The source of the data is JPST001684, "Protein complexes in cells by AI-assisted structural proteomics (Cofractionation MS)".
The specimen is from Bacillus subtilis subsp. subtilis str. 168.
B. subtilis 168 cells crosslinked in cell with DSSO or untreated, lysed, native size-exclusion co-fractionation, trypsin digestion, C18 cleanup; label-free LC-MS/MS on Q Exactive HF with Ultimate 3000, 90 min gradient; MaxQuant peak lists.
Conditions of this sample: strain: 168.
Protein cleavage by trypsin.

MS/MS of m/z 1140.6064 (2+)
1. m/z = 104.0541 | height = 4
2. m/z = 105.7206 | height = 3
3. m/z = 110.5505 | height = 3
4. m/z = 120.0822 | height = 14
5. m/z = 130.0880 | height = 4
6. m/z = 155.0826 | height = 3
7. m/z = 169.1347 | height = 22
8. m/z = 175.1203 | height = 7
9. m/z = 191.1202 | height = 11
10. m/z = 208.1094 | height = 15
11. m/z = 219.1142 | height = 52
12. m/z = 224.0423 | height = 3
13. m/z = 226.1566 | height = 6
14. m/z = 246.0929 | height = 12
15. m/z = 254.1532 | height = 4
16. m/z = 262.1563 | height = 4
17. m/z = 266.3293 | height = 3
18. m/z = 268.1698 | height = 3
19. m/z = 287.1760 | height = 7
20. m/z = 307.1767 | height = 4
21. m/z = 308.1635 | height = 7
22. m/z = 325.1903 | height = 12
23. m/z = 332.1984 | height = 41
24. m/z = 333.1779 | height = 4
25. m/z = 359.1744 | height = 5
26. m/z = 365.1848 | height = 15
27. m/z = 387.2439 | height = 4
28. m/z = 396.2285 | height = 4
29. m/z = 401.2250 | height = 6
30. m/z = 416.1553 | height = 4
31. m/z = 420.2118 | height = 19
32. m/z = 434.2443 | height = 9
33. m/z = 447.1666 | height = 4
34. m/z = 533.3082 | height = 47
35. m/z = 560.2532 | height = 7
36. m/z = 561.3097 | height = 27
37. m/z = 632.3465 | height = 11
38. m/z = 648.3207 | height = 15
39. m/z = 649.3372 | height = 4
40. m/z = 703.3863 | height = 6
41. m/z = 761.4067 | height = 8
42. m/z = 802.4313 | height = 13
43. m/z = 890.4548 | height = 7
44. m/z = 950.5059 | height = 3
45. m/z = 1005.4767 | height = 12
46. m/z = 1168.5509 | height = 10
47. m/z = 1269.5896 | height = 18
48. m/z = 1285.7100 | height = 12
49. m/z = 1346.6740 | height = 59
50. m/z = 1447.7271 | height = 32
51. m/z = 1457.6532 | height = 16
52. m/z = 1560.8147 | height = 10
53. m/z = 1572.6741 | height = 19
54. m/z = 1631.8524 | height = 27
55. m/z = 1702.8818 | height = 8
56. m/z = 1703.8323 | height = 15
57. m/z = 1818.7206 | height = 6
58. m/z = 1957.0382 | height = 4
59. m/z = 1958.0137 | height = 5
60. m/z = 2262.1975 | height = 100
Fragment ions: 104.0541 is Imm-M | 120.0822 is Imm-F | 175.1203 is y1 | 208.1094 is b2-H2O | 254.1532 is int PVG | 268.1698 is int PVA | 307.1767 is b3-H2O | 308.1635 is b3-NH3 | 325.1903 is b3 | 359.1744 is int NFP | 365.1848 is b4-NH3 | 561.3097 is b6-NH3 | 632.3465 is b7-NH3 | 703.3863 is b8-NH3 | 802.4313 is y7 | 1346.6740 is y11 | 1447.7271 is y12 | 1560.8147 is y13 | 1631.8524 is y14 | 1702.8818 is y15
Suggested sequence: QPVGPVAAITPWNFPNAMITR [good, 90%]
Monoisotopic mass: 2279.1885 Da; Intensity explained: 35%; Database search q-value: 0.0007; Protein's organism: Bacillus subtilis; Neutral mass: 2279.198 Da